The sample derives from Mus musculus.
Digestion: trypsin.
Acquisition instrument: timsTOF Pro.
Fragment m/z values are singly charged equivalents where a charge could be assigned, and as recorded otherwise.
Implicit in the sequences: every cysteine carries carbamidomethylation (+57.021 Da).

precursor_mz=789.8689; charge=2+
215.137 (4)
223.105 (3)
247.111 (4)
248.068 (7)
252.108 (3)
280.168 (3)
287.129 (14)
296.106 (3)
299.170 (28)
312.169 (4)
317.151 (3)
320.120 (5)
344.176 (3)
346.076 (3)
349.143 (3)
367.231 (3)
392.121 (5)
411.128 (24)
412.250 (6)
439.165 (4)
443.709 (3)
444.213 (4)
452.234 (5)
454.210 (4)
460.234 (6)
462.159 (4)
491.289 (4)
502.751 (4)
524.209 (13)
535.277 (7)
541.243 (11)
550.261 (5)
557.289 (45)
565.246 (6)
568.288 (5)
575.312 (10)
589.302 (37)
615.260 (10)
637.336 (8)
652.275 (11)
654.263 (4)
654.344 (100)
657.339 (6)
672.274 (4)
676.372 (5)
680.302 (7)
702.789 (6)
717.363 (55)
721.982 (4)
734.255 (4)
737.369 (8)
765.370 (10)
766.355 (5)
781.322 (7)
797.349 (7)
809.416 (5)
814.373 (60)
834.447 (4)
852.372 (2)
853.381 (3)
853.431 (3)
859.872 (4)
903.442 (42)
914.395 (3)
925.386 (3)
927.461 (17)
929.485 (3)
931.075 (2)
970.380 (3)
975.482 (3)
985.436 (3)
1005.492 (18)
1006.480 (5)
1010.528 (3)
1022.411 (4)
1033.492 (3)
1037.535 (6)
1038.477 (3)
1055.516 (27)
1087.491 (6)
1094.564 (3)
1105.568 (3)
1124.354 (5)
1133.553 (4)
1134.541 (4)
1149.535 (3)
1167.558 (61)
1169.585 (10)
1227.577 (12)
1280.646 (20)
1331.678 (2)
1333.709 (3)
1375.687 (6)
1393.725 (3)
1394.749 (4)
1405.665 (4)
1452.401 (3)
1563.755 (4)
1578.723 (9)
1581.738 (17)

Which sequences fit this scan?
1. SCYLQLCPPPESK	firm

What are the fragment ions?
mz,ion
248.07,b2+
411.13,b3+
460.23,y4+
524.21,b4+
557.29,y5+
565.25,int(CYLQ)
652.28,b5+
654.34,y6+
657.34,y11-H2O++
765.37,b6+
797.35,y7-NH3+
814.37,y7+
925.39,b7+
927.46,y8+
1038.48,y9-NH3+
1055.52,y9+
1331.68,y11+
1578.72,p+

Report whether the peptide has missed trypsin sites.
No missed sites.